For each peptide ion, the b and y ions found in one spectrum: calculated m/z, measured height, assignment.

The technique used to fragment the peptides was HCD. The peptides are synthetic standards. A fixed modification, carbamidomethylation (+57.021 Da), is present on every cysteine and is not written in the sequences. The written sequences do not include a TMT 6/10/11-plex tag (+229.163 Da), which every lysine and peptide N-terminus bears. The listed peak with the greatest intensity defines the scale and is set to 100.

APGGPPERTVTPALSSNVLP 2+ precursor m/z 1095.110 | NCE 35
116.0706 5 y1
229.1547 5 y2
301.2073 34 b1
455.2816 2 b3
512.3030 5 b4
529.2980 1 y5
596.3378 1 b10(2+)
646.8616 4 b11(2+)
730.9066 7 b13(2+)
787.4486 10 b14(2+)
830.9647 11 b15(2+)
835.4511 2 b7
874.4807 16 b16(2+)
896.4836 1 y18(2+)
931.5021 100 b17(2+)
981.0363 37 b18(2+)
1037.5784 15 b19(2+)
1191.6683 1 b10
1292.7161 4 b11
1460.8059 1 b13
1573.8900 1 b14
1660.9220 1 b15
1889.0127 2 y19

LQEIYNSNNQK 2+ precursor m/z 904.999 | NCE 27
343.2543 94 b1
376.2757 76 y1
471.3128 58 b2
504.3343 28 y2
600.3555 100 b3
618.3773 26 y3
713.4395 89 b4
732.4202 24 y4
733.8755 13 y10(2+)
819.4522 43 y5
876.5028 71 b5
933.4951 57 y6
990.5458 29 b6
1077.5778 12 b7
1096.5585 77 y7
1191.6207 16 b8
1209.6425 44 y8
1305.6637 11 b9
1338.6851 24 y9
1433.7222 13 b10
1466.7437 35 y10

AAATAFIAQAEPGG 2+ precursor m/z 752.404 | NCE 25
133.0608 3 y2
230.1135 100 y3
359.1561 4 y4
443.2816 1 b3
544.3292 2 b4
615.3663 6 b5
762.4348 21 b6
875.5188 18 b7
946.5559 13 b8
1074.6145 8 b9
1145.6516 7 b10
1274.6942 47 b11

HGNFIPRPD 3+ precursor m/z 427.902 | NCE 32
184.1182 5 b1(2+)
212.6289 2 b2(2+)
231.0975 7 y2
242.6293 5 y4(2+)
269.6504 39 b3(2+)
343.1846 14 b4(2+)
367.2291 5 b1
387.1987 2 y3
424.2506 5 b2
484.2514 100 y4
538.2935 34 b3
597.3355 7 y5
685.3619 22 b4
744.4039 3 y6

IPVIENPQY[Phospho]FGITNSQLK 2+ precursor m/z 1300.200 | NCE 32
343.2543 100 b1
376.2757 38 y1
440.3070 5 b2
489.3598 21 y2
539.3754 24 b3
617.4184 7 y3
652.4595 18 b4
704.4504 11 y4
781.5021 25 b5
818.4933 10 y5
852.9316 11 y12(2+)
895.5450 36 b6
909.9531 3 y13(2+)
919.5410 20 y6
1032.6251 3 y7
1089.6465 19 y8
1129.0770 18 y17(2+)
1236.7150 17 y9
1363.6860 6 b9
1479.7446 5 y10
1510.7544 3 b10
1567.7759 2 b11
1680.8600 3 b12
1704.8560 22 y12
1818.8989 6 y13

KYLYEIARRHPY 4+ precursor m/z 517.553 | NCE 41
182.0812 6 y1
279.1339 100 y2
294.2177 15 b1(2+)
364.7012 1 y5(2+)
375.7494 27 b2(2+)
416.1928 6 y3
432.2914 50 b3(2+)
456.7617 31 y7(2+)
499.3061 9 b8(3+)
513.8231 31 b4(2+)
521.2831 1 y8(2+)
551.3398 17 b9(3+)
572.2939 8 y4
578.3444 62 b5(2+)
587.4281 2 b1
602.8147 7 y9(2+)
634.8864 10 b6(2+)
659.3568 6 y10(2+)
670.4049 8 b7(2+)
748.4555 7 b8(2+)

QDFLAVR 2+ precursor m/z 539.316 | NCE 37
175.1190 100 y1
274.1874 5 y2
345.2245 6 y3
358.2288 12 b1
458.3085 6 y4
473.2557 64 b2
605.3770 80 y5
620.3242 64 b3
720.4039 29 y6
733.4082 67 b4
804.4453 92 b5
903.5137 25 b6

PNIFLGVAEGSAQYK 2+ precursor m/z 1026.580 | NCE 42
327.2230 2 b1
376.2757 55 y1
441.2659 100 b2
539.3391 39 y2
554.3500 71 b3
667.3976 14 y3
701.4184 63 b4
738.4348 13 y4
814.5024 23 b5
825.4668 5 y5
871.5239 38 b6
882.4882 15 y6
970.5923 14 b7
1011.5308 6 y7
1041.6294 7 b8
1082.5680 10 y8
1170.6720 3 b9
1181.6364 2 y9
1227.6935 2 b10
1238.6578 7 y10
1314.7255 1 b11
1351.7419 3 y11
1498.8103 2 y12

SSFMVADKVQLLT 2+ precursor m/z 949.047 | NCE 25
317.2022 2 b1
474.2922 2 y4
551.3027 2 b3
662.8704 4 b8(2+)
682.3431 3 b4
712.4046 8 b9(2+)
776.4339 20 b10(2+)
781.4116 5 b5
832.9760 43 b11(2+)
852.4487 2 b6
889.5179 100 b12(2+)
930.6185 12 y6
967.4756 12 b7
1045.6455 2 y7
1116.6826 4 y8
1215.7510 2 y9
1346.7915 2 y10